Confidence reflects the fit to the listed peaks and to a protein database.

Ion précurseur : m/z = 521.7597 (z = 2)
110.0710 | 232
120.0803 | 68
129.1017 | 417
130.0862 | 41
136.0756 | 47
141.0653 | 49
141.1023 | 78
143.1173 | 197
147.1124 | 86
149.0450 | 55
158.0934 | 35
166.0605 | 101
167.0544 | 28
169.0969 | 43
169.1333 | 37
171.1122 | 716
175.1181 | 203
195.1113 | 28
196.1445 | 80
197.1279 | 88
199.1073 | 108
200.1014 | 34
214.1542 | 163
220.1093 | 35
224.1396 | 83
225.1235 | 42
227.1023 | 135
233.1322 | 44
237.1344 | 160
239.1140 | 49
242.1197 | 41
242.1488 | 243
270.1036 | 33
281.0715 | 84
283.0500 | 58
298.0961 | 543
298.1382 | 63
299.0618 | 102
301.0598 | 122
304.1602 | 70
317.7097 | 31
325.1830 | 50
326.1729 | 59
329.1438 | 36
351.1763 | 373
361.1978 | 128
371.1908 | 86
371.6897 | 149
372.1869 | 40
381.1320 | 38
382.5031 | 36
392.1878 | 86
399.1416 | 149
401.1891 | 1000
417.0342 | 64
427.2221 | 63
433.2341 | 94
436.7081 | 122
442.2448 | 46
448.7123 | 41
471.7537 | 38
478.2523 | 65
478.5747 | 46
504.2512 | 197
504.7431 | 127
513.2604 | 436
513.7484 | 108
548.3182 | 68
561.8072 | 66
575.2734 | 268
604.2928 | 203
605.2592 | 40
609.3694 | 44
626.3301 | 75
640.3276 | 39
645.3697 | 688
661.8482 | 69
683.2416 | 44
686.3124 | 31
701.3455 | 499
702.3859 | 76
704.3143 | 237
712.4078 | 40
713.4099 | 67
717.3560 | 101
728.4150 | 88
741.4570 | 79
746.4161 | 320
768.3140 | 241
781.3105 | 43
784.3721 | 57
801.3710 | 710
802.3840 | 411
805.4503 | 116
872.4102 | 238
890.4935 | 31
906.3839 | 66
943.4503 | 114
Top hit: VAAPEAAEER (0.99)
Mods: none; Theoretical neutral mass: 1041.5091 Da; Mass error: -4.1 ppm; Matched intensity: 33%; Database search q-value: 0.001; Organism: Cricetulus griseus; Observed mass: 1041.505 Da; Stretches of unproven order: A6-E8
Ions assigned: a2 (143.1173), y1-NH3 (158.0934), b2 (171.1122), y1 (175.1181), a3 (214.1542), b3-H2O (224.1396), b3 (242.1488), internal APE (298.1382), y2 (304.1602), y7-H2O²⁺ (392.1878), y7²⁺ (401.1891), y8²⁺ (436.7081), y5 (575.2734), y6-H2O (686.3124), y6 (704.3143), y7 (801.3710), y8 (872.4102), y9 (943.4503)

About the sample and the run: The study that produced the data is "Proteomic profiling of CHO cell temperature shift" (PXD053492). Sample: Cricetulus griseus. Experimental condition: strain: CHO-K1 (monoclonal antibody producing); material: cells; medium: SFM-II; treatment: temperature shift to 31 °C. For digestion, trypsin was used. The instrument was Orbitrap Eclipse, and the fragmentation method was HCD.